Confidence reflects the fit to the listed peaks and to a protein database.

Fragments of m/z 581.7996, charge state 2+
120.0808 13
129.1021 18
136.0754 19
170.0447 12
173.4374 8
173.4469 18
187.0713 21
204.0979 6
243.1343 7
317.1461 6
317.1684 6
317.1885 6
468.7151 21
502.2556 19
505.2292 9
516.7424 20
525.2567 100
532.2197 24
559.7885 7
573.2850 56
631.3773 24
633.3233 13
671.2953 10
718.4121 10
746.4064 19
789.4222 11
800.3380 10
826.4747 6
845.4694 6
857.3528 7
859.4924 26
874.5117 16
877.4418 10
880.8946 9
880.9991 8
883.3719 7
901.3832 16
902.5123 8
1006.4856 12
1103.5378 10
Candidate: REMDRETLI
Posterior probability: 0.99
Elemental formula: C47H83N15O17S | Calculated monoisotopic mass: 1161.5812 Da | Share of listed intensity explained: 29% | Taxon: Homo sapiens | Stretches of unproven order: R5-I9
Peak assignments:
ion	m/z
b4	532.2197
precursor-NH3 2+	573.2850
y5	631.3773
b5-NH3	671.2953
y6	746.4064
b6-NH3	800.3380
y7	877.4418
b7-NH3	901.3832
y8	1006.4856

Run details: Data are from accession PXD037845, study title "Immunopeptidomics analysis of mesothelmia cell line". This one is from Homo sapiens. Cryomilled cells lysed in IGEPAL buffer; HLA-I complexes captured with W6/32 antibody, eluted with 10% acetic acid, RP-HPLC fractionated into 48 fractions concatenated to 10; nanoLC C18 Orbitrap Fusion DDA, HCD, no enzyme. Measurement was carried out with no protease digestion. Source instrument: Orbitrap Fusion.